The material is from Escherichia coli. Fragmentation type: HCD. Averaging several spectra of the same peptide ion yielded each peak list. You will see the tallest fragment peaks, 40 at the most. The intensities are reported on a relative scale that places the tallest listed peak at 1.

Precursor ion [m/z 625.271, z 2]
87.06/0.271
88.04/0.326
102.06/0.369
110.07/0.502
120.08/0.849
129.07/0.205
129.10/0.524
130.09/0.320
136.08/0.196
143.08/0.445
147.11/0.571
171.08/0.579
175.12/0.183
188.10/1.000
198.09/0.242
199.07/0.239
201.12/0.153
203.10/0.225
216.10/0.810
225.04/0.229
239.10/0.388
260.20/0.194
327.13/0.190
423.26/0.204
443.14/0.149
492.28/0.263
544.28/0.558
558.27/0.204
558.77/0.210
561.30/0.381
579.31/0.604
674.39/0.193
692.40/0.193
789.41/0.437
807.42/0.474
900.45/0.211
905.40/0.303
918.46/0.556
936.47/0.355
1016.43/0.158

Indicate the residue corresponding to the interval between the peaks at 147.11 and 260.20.
Here the gap is 113.09, a match for leucine or isoleucine (L/I) with its residue mass of 113.08.

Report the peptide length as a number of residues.
A total of 10 residues.

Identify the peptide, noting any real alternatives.
NTEDLSS(+79.97)YLK
Probability correct: 0.85
Other candidates: NTEDLS(+79.97)SYLK, 0.10
The doubt is over which residue is modified.

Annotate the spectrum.
188.10 is a2, 216.10 is b2, 579.31 is y5-H3PO4, 147.11 is y1, 129.10 is y1-H2O, 807.42 is y7-H3PO4, 102.06 is Imm-E, 936.47 is y8-H3PO4, 88.04 is Imm-D, 130.09 is y1-NH3, 905.40 is y7, 87.06 is a1, 492.28 is y4-H3PO4, 198.09 is b2-H2O, 199.07 is b2-NH3, 423.26 is y3, 136.08 is Imm-Y, 260.20 is y2, 692.40 is y6-H3PO4, 327.13 is b3-H2O, 1016.43 is y8-H2O, 201.12 is int. LS, 443.14 is b4-NH3

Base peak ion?
For m/z 188.10, the assignment is a2: the first 2 residues (NT), charge 1+, minus CO.

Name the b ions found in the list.
b2.